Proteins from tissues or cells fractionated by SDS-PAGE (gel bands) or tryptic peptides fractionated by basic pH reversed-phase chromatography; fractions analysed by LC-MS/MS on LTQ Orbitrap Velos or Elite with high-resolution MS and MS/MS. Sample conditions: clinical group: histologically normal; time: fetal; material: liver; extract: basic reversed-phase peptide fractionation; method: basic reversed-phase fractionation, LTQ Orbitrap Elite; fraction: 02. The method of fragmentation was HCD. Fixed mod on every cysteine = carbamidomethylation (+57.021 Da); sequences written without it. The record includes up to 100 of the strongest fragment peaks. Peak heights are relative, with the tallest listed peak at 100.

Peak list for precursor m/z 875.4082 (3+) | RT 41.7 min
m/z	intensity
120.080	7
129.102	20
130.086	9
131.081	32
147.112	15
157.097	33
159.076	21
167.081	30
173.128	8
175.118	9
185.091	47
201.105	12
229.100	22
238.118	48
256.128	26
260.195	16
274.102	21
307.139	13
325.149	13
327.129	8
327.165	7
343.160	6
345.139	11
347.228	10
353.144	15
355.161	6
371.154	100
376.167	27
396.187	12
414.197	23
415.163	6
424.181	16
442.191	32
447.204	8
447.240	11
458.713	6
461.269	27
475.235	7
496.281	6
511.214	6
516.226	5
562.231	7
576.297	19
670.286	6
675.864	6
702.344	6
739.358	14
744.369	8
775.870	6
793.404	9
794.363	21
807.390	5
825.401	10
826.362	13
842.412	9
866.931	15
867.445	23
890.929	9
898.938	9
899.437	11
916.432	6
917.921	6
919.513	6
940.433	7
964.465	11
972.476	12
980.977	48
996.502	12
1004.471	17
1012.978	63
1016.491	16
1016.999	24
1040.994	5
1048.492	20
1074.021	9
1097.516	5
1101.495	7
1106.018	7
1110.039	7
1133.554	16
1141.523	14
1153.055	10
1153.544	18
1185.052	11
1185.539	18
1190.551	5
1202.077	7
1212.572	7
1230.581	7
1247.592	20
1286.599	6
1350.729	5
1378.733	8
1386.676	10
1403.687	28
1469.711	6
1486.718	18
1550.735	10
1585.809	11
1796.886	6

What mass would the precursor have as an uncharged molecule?
The neutral mass is 2623.203 Da, from (m/z − 1.00728) × 3.

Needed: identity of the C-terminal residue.
Residue: lysine (K).

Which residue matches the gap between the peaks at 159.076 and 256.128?
Here the gap is 97.052, a match for proline (P) with its residue mass of 97.053.

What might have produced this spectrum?
SAPSADAPMFVM(+15.99)GVNHEKYDNSLK
Chance of being right: 0.98

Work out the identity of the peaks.
mz,ion
120.08,immonium F
129.10,y1-H2O
130.09,y1-NH3
131.08,a2
147.11,y1
157.10,int(GV)
159.08,b2
167.08,int(PS-H2O)
185.09,int(PS)
201.11,int(PM-CO)
229.10,int(PM)
238.12,b3-H2O
256.13,b3
260.20,y2
274.10,int(SAD)
325.15,b4-H2O
327.17,int(APSA)
343.16,b4
345.14,int(SADA)
347.23,y3
355.16,int(ADAP)
371.15,int(PSAD)
376.17,int(PMF)
396.19,b5-H2O
414.20,b5
415.16,int(DAPM)
442.19,int(PSADA)
447.20,int(APMF)
461.27,y4
475.24,int(PMFV)
511.21,b6-H2O
576.30,y5
702.34,y12^2
739.36,y6
775.87,y13^2
793.40,y14-CH4SO^2
825.40,y14^2
866.93,y15-CH4SO^2
867.45,y7
898.94,y15^2
899.44,y15^2 isotope
964.47,y16^2
980.98,y17-CH4SO^2
996.50,y8
1004.47,y17-NH3^2
1012.98,y17^2
1016.49,y18-CH4SO^2
1017.00,y18-CH4SO^2 isotope
1048.49,y18^2
1097.52,y19-NH3^2
1106.02,y19^2
1133.55,y9
1141.52,y20^2
1185.05,y21^2
1230.58,y10-NH3
1247.59,y10
1386.68,y12-NH3
1403.69,y12
1486.72,y13-CH4SO
1550.74,y13
1796.89,y15

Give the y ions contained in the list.
y1, y2, y3, y4, y5, y6, y7, y8, y9, y10, y12, y13, y14, y15, y16, y17, y18, y19, y20 and y21.

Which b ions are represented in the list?
b2, b3, b4 and b5.

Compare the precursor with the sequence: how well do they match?
By calculation the m/z is 875.4088, which means an error of -0.7 ppm.

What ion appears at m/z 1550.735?
That peak, m/z 1550.735, is y13: the last 13 residues (MGVNHEKYDNSLK), charge 1+.